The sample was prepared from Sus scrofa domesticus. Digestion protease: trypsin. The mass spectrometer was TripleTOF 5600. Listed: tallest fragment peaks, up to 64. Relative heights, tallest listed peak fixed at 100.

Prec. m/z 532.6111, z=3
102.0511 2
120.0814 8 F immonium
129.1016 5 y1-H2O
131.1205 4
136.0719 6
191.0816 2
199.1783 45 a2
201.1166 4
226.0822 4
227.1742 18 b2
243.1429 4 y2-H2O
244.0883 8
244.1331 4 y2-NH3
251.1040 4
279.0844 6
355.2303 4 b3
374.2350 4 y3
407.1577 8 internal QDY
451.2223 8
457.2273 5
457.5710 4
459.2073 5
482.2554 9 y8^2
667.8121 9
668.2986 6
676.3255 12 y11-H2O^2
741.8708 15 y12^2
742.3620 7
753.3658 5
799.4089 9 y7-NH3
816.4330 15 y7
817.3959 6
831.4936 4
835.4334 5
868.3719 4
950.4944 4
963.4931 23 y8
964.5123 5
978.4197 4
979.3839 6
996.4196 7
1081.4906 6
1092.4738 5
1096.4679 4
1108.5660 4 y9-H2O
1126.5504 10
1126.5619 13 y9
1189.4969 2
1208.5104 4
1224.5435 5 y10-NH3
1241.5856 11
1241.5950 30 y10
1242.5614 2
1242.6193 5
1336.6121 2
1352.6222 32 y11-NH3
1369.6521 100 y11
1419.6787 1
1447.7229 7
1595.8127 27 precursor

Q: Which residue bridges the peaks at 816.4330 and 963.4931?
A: The separation is 147.0601, consistent with phenylalanine (F) at residue mass 147.0684.

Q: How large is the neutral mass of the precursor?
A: Multiplying (m/z − 1.00728) by 3 gives a neutral mass of 1594.811 Da.

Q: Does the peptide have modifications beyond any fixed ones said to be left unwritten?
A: No modifications to list.

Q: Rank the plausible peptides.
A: LLQDYFNGRDLNK
Certainty: 99%

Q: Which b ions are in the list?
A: b2 and b3.

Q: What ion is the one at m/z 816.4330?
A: Identity of m/z 816.4330: y7 - the last 7 residues (NGRDLNK), charge 1+.